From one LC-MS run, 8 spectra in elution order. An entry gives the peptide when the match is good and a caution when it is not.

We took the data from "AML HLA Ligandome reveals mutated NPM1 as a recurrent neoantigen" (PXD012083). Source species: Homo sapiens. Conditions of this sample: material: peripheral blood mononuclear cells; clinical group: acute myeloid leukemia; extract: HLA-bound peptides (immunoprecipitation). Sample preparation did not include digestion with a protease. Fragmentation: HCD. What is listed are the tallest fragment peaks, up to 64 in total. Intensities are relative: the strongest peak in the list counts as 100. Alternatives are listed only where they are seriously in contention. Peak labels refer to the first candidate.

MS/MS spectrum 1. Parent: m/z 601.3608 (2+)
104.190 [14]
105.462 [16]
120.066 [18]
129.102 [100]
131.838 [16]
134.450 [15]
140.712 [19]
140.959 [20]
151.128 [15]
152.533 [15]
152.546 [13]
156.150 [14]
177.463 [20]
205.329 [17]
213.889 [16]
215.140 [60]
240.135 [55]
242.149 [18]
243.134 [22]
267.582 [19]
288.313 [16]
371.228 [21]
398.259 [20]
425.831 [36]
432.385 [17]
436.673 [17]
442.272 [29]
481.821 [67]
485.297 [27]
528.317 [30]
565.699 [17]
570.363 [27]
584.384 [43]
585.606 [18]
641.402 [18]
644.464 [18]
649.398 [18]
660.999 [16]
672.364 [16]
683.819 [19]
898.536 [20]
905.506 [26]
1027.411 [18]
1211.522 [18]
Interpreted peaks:
- a2, 215.140
- b4, 442.272
- b5, 570.363
- b2, 243.134
- b3, 371.228
- b8, 898.536
- b6, 641.402
- y1, 120.066
Interpretation: LEKAKAKELAT
Confidence: 0.95
Formula: C53H96N14O17; Error: -0.6 ppm; Bond coverage: 7 of 10; Source protein: Large ribosomal subunit protein eL8 (RPL7A, P62424)

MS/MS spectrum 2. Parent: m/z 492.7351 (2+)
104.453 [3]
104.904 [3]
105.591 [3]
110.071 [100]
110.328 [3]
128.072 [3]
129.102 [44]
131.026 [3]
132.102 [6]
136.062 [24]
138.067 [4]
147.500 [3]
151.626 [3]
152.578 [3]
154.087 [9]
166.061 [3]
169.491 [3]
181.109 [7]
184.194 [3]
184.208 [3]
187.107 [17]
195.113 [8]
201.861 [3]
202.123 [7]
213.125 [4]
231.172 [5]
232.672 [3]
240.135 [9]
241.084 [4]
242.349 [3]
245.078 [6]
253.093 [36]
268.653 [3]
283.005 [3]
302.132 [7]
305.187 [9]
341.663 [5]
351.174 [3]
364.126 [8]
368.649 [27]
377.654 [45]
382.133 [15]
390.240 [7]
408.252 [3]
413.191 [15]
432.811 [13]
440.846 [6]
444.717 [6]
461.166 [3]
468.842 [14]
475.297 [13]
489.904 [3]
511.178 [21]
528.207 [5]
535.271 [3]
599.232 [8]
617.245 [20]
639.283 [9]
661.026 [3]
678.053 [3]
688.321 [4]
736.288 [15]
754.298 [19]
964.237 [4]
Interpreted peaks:
- Imm-H, 110.071
- b6^2, 377.654
- b2, 253.093
- b6-18^2, 368.649
- b4, 511.178
- b6, 754.298
- b3, 382.133
- b6-18, 736.288
- b5, 639.283
- b3-18, 364.126
- y1, 132.102
- int. DE, 245.078
- y2, 231.172
Interpretation: HDEEKDVI
Confidence: 0.99
Formula: C41H65N11O17; Error: -0.3 ppm; Bond coverage: 6 of 7; Source protein: NADPH oxidase 2 (CYBB, P04839)

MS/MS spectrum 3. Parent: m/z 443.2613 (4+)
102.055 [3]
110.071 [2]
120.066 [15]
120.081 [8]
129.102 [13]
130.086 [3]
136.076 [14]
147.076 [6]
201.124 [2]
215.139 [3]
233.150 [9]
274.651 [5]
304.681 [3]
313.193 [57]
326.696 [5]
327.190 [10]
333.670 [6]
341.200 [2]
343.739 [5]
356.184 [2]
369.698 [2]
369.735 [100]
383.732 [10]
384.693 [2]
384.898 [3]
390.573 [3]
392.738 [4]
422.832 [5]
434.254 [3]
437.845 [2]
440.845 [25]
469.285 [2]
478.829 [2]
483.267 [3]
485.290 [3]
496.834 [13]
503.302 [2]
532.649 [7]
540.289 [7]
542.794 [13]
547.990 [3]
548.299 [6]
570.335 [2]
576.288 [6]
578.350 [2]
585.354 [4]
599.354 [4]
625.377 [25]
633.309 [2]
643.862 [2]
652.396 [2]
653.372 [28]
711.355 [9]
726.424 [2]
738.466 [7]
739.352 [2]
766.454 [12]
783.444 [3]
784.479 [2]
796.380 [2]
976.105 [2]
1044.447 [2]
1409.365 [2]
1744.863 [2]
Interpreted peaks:
- y6^2, 369.735
- y5^2, 313.193
- y5, 625.377
- y6, 738.466
- b6^2, 326.696
- a1, 102.055
- a2, 215.139
- y5-17^2, 304.681
- Imm-H, 110.071
- y4, 469.285
- y2-18, 201.124
Interpretation: ELVGPRSHRLRLHSL
Confidence: 0.75
Alternative assignments: KKDARSFKLRAGKHQ, 0.15
The evidence is split between these peptides.

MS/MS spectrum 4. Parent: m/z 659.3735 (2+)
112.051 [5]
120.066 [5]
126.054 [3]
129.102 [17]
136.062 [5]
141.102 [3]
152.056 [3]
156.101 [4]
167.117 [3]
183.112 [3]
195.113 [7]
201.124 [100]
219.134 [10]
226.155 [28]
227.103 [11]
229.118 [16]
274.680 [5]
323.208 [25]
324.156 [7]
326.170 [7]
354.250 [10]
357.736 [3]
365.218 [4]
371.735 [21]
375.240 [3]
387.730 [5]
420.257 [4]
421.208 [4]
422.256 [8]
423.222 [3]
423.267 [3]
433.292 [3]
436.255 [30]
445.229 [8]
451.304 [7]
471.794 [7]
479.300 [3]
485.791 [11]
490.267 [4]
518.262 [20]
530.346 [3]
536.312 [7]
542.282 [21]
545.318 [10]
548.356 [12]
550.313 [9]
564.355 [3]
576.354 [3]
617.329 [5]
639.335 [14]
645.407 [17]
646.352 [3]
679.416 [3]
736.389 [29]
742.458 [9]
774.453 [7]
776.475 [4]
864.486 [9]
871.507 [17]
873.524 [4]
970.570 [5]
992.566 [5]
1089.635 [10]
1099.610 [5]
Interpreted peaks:
- a2, 201.124
- b4-18, 436.255
- y7, 736.389
- int. PK, 226.155
- int. KPP, 323.208
- y5, 542.282
- int. PPPPE, 518.262
- int. PKKPPP, 645.407
- b2, 229.118
- y6, 639.335
- int. PKKPP, 548.356
- b9^2, 485.791
- int. PE, 227.103
- y2, 219.134
- y10^2, 545.318
- int. PKK, 354.250
- y10, 1089.635
- b10^2, 550.313
- y8, 864.486
- y4, 445.229
- int. PPE, 324.156
- b3, 326.170
- int. PP, 195.113
- y10-18^2, 536.312
- int. PKKP, 451.304
- b9, 970.570
- y1, 120.066
- y9, 992.566
- int. PPPPEV, 617.329
- b10, 1099.610
- b8, 873.524
- int. PPPE, 421.208
- b7, 776.475
- b6, 679.416
- b5-18, 564.355
- int. PP-28, 167.117
- int. PPEV, 423.222
Interpretation: DLPKKPPPPEVT
Confidence: 0.99
Formula: C61H100N14O18; Error: -1.2 ppm; Bond coverage: 10 of 11; Source protein: PML-RARA-regulated adapter molecule 1 (PRAM1, Q96QH2)

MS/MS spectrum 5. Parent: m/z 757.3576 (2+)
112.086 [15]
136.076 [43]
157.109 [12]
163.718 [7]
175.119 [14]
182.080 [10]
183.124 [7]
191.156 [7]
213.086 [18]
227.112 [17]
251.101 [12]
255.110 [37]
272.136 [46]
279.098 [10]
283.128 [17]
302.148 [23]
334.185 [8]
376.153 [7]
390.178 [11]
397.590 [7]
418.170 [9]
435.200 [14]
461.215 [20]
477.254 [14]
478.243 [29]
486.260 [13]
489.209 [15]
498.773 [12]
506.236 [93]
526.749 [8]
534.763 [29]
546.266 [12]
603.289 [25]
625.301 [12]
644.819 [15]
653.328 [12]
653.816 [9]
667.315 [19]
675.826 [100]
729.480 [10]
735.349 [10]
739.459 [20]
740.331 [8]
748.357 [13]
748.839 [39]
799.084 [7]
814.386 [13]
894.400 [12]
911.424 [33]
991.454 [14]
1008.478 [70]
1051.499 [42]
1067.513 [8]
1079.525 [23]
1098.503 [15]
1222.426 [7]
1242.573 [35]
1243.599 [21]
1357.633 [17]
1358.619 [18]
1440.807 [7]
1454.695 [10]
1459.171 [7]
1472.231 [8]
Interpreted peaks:
- b4, 506.236
- y8, 1008.478
- b2, 272.136
- Imm-Y, 136.076
- b9-17, 1051.499
- parent-17^2, 748.839
- b2-17, 255.110
- y10, 1242.573
- y7, 911.424
- b9^2, 534.763
- a4, 478.243
- b5, 603.289
- y9, 1079.525
- y2, 283.128
- y11, 1357.633
- b4-17, 489.209
- Imm-R-17, 112.086
- y8-17, 991.454
- b8^2, 477.254
- b3, 435.200
- parent-18^2, 748.357
- y6, 814.386
- y7-17, 894.400
- int. DY-28, 251.101
- y1, 182.080
- int. DY, 279.098
- b3-17, 418.170
Interpretation: RDYAPPPRDYTY
Confidence: 0.99
Formula: C69H96N18O21; Error: +0.6 ppm; Bond coverage: 10 of 11

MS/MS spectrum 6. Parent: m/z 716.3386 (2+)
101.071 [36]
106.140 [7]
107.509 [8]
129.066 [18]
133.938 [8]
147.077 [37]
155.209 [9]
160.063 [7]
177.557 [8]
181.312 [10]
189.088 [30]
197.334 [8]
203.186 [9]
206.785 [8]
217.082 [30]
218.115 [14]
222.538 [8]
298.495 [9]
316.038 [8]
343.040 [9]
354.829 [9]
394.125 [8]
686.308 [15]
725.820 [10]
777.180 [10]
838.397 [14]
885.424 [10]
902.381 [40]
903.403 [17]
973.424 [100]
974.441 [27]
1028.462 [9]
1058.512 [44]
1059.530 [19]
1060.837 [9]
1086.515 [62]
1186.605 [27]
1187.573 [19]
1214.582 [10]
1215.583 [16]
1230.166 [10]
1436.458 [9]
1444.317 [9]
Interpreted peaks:
- b9, 973.424
- b10, 1086.515
- a10, 1058.512
- b8, 902.381
- y2, 147.077
- Imm-Q, 101.071
- a2, 189.088
- b2, 217.082
- y2-18, 129.066
- y12, 1215.583
- y3, 218.115
- b11, 1214.582
Interpretation: SELDDRADALQAGA
Confidence: 0.90
Formula: C57H94N18O25; Error: -0.8 ppm; Bond coverage: 6 of 13

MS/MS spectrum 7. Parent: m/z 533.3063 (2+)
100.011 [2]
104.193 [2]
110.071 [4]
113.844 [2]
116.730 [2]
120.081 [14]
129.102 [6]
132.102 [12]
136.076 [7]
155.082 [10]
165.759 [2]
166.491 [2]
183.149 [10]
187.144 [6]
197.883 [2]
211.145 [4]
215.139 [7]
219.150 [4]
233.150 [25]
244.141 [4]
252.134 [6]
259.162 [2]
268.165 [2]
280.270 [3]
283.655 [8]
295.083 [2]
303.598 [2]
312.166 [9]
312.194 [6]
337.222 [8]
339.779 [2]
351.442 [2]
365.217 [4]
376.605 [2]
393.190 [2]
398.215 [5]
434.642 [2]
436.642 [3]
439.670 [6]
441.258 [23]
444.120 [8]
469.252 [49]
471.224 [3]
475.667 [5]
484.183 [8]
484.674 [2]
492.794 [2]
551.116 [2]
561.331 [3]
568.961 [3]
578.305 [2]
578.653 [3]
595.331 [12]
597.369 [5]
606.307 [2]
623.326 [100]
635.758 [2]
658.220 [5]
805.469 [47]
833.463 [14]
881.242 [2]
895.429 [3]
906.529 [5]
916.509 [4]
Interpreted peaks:
- b7, 623.326
- b5, 469.252
- a9, 805.469
- y2, 233.150
- a5, 441.258
- b9, 833.463
- a7, 595.331
- y1, 132.102
- int. PL-28, 183.149
- int. PG, 155.082
- b7^2, 312.166
- b6^2, 283.655
- y2-18, 215.139
- int. PGP, 252.134
- int. PLT, 312.194
- b4, 398.215
- b2, 244.141
- int. PGPL, 365.217
- int. PL, 211.145
- b10-18, 916.509
- int. GPL, 268.165
Interpretation: RSPGAPGPLTL
Confidence: 0.99
Formula: C47H80N14O14; Error: +0.2 ppm; Bond coverage: 7 of 10; Source protein: Zyxin (ZYX, Q15942)

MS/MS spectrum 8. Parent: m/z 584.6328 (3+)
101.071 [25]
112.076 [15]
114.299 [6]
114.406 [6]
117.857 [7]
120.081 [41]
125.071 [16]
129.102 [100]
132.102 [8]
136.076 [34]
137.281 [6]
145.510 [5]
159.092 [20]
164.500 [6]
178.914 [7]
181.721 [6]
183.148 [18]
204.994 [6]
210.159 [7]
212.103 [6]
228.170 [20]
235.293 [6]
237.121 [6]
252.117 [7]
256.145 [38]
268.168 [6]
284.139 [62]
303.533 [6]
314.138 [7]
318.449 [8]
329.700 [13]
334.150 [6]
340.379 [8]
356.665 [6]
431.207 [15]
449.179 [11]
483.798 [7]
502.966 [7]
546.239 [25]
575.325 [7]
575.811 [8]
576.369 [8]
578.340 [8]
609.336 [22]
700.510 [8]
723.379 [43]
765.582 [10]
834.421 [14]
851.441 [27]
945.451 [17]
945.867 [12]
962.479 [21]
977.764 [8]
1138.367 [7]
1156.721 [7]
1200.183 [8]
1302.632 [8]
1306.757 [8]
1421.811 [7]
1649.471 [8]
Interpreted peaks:
- y6, 723.379
- Imm-F, 120.081
- Imm-Y, 136.076
- y7, 851.441
- int. PWFD, 546.239
- Imm-Q, 101.071
- y5, 609.336
- Imm-W, 159.092
- b2, 228.170
- int. PWF, 431.207
- int. WFD, 449.179
- y1, 132.102
- b2-18, 210.159
Interpretation: KVPWFDQQNGRTYL
Confidence: 0.90
Formula: C81H118N22O22; Error: -1.4 ppm; Bond coverage: 5 of 13; Source protein: Histone H1.10 (H1-10, Q92522)